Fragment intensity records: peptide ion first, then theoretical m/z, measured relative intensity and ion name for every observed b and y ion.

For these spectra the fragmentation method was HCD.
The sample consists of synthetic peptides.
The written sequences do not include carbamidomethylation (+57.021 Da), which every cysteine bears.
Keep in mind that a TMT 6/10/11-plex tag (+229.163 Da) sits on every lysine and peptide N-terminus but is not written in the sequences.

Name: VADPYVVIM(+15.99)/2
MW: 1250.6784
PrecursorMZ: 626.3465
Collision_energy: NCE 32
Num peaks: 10
166.053 56 y1
279.137 50 y2
329.239 5 b1
378.206 6 y3
400.276 5 b2
515.303 64 b3
775.419 98 b5
874.487 100 b6
973.556 58 b7
1086.640 7 b8

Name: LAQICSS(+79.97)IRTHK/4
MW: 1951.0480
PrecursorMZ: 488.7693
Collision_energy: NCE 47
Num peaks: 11
257.171 6 y2^2+
307.695 4 y3^2+
343.254 91 b1
376.276 48 y1
385.745 4 y4^2+
414.291 100 b2
442.287 9 y5^2+
513.335 16 y2
542.350 64 b3
614.382 12 y3
655.434 4 b4

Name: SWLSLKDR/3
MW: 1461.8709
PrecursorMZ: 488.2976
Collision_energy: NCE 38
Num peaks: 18
175.119 100 y1
290.146 5 y2
317.202 22 b1
324.206 2 y3^2+
380.748 3 y4^2+
424.264 6 y5^2+
480.806 9 y6^2+
503.282 42 b2
573.845 17 y7^2+
587.373 23 b6^2+
616.366 23 b3
644.887 79 b7^2+
647.404 3 y3
703.398 20 b4
760.488 2 y4
816.482 5 b5
847.520 6 y5
960.604 3 y6